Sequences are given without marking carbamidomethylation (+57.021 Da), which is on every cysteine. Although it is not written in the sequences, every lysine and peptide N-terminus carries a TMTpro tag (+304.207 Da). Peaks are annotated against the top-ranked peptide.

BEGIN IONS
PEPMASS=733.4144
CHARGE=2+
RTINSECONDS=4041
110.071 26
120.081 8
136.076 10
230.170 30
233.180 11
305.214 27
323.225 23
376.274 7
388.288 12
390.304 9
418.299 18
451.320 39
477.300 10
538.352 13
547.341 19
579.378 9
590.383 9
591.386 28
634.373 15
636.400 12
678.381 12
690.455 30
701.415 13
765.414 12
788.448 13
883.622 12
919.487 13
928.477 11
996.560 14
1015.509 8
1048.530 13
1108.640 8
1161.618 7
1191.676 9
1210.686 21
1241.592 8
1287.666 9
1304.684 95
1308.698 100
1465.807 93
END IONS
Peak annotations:
451.320,y1 +K
538.352,y2 +S
701.415,y3 +Y
788.448,y4 +S
919.487,y5 +M
1048.530,y6 +E
418.299,b1 +L
547.341,b2 +E
678.381,b3 +M
765.414,b4 +S
928.477,b5 +Y
1015.509,b6 +S
390.304,a1
136.076,immonium Y
305.214,cleaved tag
Match: LEMSYSK
Estimated probability: 99%
Modifications: only the fixed ones; Elemental formula: C53[13C]14H110N10[15N]4O19S; Theoretical neutral mass: 1464.8143 Da; Precursor mass error: -0.1 ppm; Matched intensity: 27%; Bonds covered: 6 of 6; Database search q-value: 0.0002; Precursor neutral mass: 1464.814 Da; Order not shown by the fragments: none

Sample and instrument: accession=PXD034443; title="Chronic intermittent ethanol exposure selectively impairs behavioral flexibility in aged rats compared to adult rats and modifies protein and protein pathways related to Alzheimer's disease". Species: Rattus norvegicus. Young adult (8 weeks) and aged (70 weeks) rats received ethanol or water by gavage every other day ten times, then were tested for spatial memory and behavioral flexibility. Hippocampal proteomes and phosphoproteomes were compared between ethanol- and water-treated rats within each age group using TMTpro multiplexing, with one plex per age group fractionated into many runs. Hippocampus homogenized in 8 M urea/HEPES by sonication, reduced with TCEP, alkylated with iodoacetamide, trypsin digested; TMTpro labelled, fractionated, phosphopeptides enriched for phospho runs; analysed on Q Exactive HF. Recorded for this sample: material: hippocampus; time: young adult (8 weeks old at start); tmt mix: ethanol gavage and water gavage rats; fraction: 8. Proteins were digested with trypsin. Measured on Q Exactive HF.